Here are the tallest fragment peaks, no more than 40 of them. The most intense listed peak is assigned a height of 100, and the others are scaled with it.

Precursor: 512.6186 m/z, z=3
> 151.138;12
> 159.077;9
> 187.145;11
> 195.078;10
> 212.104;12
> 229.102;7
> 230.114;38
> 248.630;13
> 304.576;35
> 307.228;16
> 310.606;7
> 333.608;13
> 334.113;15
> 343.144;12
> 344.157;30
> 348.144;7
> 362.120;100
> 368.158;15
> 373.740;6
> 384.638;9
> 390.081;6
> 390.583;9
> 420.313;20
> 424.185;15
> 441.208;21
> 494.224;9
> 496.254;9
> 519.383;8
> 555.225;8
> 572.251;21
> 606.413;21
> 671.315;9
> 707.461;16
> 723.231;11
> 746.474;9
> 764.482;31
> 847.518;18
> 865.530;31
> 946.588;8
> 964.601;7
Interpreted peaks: {"151.14": "y1", "307.23": "y3", "420.31": "y4", "519.38": "y5", "606.41": "y6", "707.46": "y7", "764.48": "y8", "865.53": "y9", "964.60": "y10", "230.11": "b2", "344.16": "b3", "441.21": "b4", "572.25": "b5", "671.32": "b6", "746.47": "y8-H2O", "373.74": "y8-H2O 2+", "847.52": "y9-H2O", "946.59": "y10-H2O", "212.10": "b2-H2O", "424.19": "b4-NH3", "555.23": "b5-NH3", "159.08": "int TG", "229.10": "int PM", "343.14": "int NPM"}
Candidates, best first:
1. TQNPMVTGTSVLGVK(+4.03) [confident, 99%]
PTMs: a SILAC label on K15
Molecular formula: C65H110[2H]4N18O22S
Precursor mass error: +0.8 ppm
Bonds covered: 12 of 14
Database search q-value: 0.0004
Source protein: Proteasome subunit beta type-4 (PSMB4, P28070)
Measured neutral mass: 1534.834 Da

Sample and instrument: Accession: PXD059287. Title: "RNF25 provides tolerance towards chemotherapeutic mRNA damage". Taxon: Homo sapiens. Experimental condition: strain: HAP1; material: cells; dose: 5 µM; time: 4 hours; extract: diGly (ubiquitin remnant) peptide enrichment. For digestion, trypsin was used. MS2 spectra: HCD, acquired on Q Exactive Plus.